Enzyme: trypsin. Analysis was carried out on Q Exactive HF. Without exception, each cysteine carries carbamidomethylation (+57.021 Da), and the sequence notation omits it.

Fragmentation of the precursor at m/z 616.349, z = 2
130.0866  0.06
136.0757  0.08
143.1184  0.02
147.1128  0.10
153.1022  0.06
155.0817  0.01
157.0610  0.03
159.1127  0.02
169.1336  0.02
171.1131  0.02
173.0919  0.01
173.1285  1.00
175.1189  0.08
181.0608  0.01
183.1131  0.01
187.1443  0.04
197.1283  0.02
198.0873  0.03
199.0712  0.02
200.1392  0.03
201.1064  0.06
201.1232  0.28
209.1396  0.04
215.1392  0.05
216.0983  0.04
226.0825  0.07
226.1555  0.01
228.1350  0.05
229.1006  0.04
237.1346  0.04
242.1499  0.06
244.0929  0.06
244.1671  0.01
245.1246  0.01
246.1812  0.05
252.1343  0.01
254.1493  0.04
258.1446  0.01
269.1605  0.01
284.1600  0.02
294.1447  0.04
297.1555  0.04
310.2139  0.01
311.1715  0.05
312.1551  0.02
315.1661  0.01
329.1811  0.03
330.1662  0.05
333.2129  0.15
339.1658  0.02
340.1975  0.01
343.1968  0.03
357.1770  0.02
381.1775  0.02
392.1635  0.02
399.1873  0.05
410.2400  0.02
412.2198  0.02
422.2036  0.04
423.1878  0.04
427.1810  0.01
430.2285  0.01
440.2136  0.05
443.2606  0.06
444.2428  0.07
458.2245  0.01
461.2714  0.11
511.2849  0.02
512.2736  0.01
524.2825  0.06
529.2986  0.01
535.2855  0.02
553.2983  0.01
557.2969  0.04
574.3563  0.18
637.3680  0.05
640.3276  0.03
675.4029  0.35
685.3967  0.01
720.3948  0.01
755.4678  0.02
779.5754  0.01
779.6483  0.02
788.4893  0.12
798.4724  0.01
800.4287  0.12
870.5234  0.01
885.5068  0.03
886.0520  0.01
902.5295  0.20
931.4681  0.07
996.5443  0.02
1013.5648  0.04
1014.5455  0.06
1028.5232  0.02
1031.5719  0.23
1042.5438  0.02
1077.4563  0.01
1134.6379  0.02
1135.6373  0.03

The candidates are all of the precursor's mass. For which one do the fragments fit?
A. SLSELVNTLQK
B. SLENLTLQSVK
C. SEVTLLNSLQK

Choice B, SLENLTLQSVK. The b and y ion matches total 3 for A, 12 for B and 1 for C.

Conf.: 0.99
Ion assignments: 147.11 y1, 246.18 y2, 333.21 y3, 461.27 y4, 574.36 y5, 675.40 y6, 788.49 y7, 902.53 y8, 1031.57 y9, 201.12 b2, 330.17 b3, 557.30 b5, 130.09 y1-NH3, 443.26 y4-H2O, 444.24 y4-NH3, 885.51 y8-NH3, 1013.56 y9-H2O, 1014.55 y9-NH3, 183.11 b2-H2O, 312.16 b3-H2O, 427.18 b4-NH3, 640.33 b6-H2O, 173.13 a2, 529.30 a5, 187.14 internal LT-CO, 197.13 internal LT-H2O, 198.09 internal QS-H2O, 200.14 internal NL-CO, 215.14 internal LT, 216.10 internal QS, 226.08 internal EN-H2O, 228.14 internal NL, 242.15 internal LQ, 244.09 internal EN, 297.16 internal QSV-H2O, 311.17 internal NLT-H2O, 315.17 internal QSV, 329.18 internal NLT, 339.17 internal LEN-H2O, 343.20 internal TLQ, 357.18 internal LEN, 430.23 internal TLQS, 458.22 internal ENLT